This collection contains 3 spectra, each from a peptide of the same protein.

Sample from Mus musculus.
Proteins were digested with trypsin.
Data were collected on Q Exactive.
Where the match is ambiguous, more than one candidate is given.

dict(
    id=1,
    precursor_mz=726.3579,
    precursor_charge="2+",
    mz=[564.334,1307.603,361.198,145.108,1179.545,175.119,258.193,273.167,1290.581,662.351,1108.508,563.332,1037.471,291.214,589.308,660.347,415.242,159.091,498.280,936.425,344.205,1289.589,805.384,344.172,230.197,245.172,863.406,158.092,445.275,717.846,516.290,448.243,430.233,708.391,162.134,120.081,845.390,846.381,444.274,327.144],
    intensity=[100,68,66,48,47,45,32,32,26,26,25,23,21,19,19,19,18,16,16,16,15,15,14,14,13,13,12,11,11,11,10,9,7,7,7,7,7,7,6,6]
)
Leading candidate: (itraq4)-QAATMSEVEWR
Confidence in the match: 0.99
Lower-ranked matches: none
Interpreted peaks: 175.12: y1 +R; 361.20: y2 +W; 589.31: y4 +VE; 805.38: y6 +SE; 936.43: y7 +M; 1037.47: y8 +T; 1108.51: y9 +A; 1179.55: y10 +A; 273.17: b1 +(itraq4)-Q; 344.21: b2 +A; 415.24: b3 +A; 516.29: b4 +T; 863.41: b7 +MSE; 158.09: y1-NH3; 344.17: y2-NH3; 498.28: b4-H2O; 845.39: b7-H2O; 846.38: b7-NH3; 245.17: a1; 717.85: parent-NH3^2; 159.09: immonium W; 145.11: tag ion

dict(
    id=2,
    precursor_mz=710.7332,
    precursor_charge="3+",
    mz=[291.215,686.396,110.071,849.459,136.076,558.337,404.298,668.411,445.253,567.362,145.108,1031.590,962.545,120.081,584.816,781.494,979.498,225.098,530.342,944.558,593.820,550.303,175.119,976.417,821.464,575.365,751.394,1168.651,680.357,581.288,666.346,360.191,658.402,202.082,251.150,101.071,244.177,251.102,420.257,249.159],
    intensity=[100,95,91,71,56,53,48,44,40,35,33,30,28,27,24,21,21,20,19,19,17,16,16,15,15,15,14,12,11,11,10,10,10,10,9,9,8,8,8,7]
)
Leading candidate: (itraq4)-VSNLQYLHSYLTYIK(itraq4)
Confidence in the match: 0.99
Lower-ranked matches: none
Interpreted peaks: 291.22: y1 +K(itraq4); 404.30: y2 +I; 567.36: y3 +Y; 668.41: y4 +T; 781.49: y5 +L; 944.56: y6 +Y; 1031.59: y7 +S; 1168.65: y8 +H; 244.18: b1 +(itraq4)-V; 445.25: b3 +SN; 558.34: b4 +L; 686.40: b5 +Q; 849.46: b6 +Y; 962.55: b7 +L; 550.30: b8^2 +H; 593.82: b9^2 +S; 584.82: b9-H2O^2; 666.35: b10-H2O^2; 530.34: a4; 658.40: a5; 821.46: a6; 202.08: internal SN; 225.10: internal HS; 251.10: internal SY; 251.15: internal LH; 101.07: immonium Q; 110.07: immonium H; 136.08: immonium Y; 145.11: tag ion

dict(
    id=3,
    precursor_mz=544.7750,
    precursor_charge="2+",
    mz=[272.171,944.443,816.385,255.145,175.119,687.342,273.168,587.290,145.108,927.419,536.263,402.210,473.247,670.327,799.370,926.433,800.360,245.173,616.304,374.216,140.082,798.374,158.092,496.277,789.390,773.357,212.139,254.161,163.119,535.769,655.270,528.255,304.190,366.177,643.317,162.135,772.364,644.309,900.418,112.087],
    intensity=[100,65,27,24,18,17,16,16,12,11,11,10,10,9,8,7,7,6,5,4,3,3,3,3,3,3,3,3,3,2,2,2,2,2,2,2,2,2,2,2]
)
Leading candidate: (itraq4)-QEANTEPR
Confidence in the match: 0.99
Lower-ranked matches: none
Interpreted peaks: 175.12: y1 +R; 272.17: y2 +P; 616.30: y5 +NTE; 687.34: y6 +A; 816.39: y7 +E; 273.17: b1 +(itraq4)-Q; 402.21: b2 +E; 473.25: b3 +A; 587.29: b4 +N; 158.09: y1-NH3; 254.16: y2-H2O; 255.15: y2-NH3; 798.37: y7-H2O; 670.33: b5-H2O; 799.37: b6-H2O; 800.36: b6-NH3; 245.17: a1; 374.22: a2; 535.77: parent-H2O^2; 536.26: parent-NH3^2; 112.09: immonium R-NH3; 145.11: tag ion

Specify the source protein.
Signal recognition particle subunit SRP68 (Srp68, Q8BMA6).

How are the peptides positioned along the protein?
QEANTEPR (142-149), QAATMSEVEWR (288-298), VSNLQYLHSYLTYIK (372-386).

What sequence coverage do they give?
The peptides cover 34 of the 625 residues, i.e. 5%.